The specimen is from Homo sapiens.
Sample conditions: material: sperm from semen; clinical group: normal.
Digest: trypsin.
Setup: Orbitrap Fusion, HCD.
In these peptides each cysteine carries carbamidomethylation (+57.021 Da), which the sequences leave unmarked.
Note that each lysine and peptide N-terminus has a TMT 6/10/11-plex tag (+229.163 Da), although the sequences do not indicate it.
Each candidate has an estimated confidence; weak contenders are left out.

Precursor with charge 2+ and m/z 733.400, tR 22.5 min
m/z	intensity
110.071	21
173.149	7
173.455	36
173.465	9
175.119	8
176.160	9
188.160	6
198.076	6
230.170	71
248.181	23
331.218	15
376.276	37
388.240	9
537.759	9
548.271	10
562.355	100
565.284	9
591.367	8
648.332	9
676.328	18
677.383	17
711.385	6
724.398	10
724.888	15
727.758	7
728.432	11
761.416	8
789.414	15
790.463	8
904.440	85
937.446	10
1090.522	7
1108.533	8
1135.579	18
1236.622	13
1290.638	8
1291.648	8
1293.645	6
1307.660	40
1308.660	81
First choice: TGCQIDWK, 0.99
Modified residues: only the fixed ones
Theoretical neutral mass: 1464.7801 Da
Bonds covered: 7 of 7
Protein match: Nucleosome assembly protein 1-like 1 (NAP1L1, P55209)
Residues: 256-263
Neutral mass: 1464.785 Da
Specificity: one end was not made by the enzyme
Order not shown by the fragments: none
Peak assignments:
ion	m/z
y1	376.28
y2	562.36
y3	677.38
y4	790.46
y7	1135.58
b1	331.22
b2	388.24
b3	548.27
b4	676.33
b5	789.41
b6	904.44
b7	1090.52
a4	648.33
a5	761.42
prec-18^2+	724.40
prec-17^2+	724.89
whole tag	230.17